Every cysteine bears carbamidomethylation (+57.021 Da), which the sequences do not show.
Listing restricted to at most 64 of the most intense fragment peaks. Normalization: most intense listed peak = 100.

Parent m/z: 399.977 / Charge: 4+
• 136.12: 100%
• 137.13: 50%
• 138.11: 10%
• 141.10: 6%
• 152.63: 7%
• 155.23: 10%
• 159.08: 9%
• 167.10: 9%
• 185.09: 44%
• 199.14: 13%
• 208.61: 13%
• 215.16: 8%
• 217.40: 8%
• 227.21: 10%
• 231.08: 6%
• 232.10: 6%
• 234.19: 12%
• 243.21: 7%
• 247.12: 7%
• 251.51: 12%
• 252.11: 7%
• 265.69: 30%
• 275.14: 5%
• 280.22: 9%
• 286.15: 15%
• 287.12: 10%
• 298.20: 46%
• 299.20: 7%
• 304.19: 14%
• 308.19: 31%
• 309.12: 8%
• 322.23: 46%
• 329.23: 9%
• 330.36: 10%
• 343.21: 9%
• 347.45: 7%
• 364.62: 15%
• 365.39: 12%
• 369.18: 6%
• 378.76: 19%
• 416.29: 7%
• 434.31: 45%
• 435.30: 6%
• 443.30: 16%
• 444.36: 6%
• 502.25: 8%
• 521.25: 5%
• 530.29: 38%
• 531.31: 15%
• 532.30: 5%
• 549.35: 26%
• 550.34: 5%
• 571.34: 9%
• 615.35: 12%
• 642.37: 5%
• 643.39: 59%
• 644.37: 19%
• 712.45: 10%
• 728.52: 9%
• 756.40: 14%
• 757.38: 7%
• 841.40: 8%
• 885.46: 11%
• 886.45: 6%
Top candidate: HR[+10.0083]PELIEYDK[+8.0142]LR[+10.0083] [almost certain, 99%]
Molecular formula: C52[13C]18H113N11[15N]10O20 | Monoisotopic mass: 1595.8778 Da | Protein: Alpha-actinin-4 (ACTN4, O43707) | Location: 205-216
Peak assignments: immonium Y (136.12); b2^2 (152.63); y1-H2O (167.10); y1 (185.09); b4^2 (265.69); y2-H2O (280.22); b2-H2O (286.15); y2 (298.20); b2 (304.19); b5^2 (322.23); b6^2 (378.76); y3-H2O (416.29); y3 (434.31); y3+i (435.30); b7^2 (443.30); a4 (502.25); b4 (530.29); y4 (549.35); y4+i (550.34); a5 (615.35); b5 (643.39); b5+i (644.37); y5 (712.45); b6 (756.40); b6+i (757.38); y6 (841.40); b7 (885.46); b7+i (886.45)

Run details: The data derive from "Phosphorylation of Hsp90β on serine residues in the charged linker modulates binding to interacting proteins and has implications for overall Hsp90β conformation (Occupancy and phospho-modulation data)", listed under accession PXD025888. The specimen is from Homo sapiens. The experiment used Orbitrap Fusion as its mass spectrometer. Fragments were measured at unit resolution, so match them within 0.5 m/z.